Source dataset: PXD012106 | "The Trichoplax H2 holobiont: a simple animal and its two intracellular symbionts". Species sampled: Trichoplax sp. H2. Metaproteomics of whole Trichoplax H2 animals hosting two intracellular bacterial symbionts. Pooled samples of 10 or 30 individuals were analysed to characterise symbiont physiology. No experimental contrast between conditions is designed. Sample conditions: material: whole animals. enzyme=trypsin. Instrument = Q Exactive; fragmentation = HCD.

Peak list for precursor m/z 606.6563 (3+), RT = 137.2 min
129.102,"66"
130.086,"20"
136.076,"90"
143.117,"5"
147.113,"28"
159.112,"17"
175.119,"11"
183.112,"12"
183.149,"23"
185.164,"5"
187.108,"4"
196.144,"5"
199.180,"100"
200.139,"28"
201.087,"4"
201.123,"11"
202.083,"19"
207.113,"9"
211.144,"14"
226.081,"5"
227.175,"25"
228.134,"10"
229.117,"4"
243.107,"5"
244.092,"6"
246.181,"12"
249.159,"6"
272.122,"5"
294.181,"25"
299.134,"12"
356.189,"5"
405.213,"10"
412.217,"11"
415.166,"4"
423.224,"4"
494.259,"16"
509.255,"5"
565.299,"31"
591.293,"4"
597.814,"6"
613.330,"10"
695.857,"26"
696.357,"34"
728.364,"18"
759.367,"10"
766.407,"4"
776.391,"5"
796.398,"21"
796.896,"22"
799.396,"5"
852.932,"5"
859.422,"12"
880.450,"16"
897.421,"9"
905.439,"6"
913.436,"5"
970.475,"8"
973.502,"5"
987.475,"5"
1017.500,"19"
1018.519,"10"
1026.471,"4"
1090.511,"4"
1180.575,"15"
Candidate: IISNPIYHNYANATVK
P(correct): 0.99
Modified residues: none
Error: -0.1 ppm
Backbone bonds with an ion: 9 of 15
From protein: Trimethyllysine dioxygenase (TRIADDRAFT_34256, B3SE12)
Measured neutral mass: 1816.947 Da
Order not shown by the fragments: S3-N4, P5-I6, Y10-T14
Peak annotations: y1 147.11 | y2 246.18 | y7 766.41 | y8 880.45 | y9 1017.50 | y9++ 509.26 | y10 1180.58 | y12++ 695.86 | y14++ 796.40 | y15++ 852.93 | b2 227.18 | y1-H2O 129.10 | y1-NH3 130.09 | y4-NH3++ 201.12 | a2 199.18 | int(PI-CO) 183.15 | int(SN) 202.08 | int(PI) 211.14 | int(SNP) 299.13 | int(ISNP) 412.22 | Y immonium 136.08 | y12++ isotope 696.36 | y14++ isotope 796.90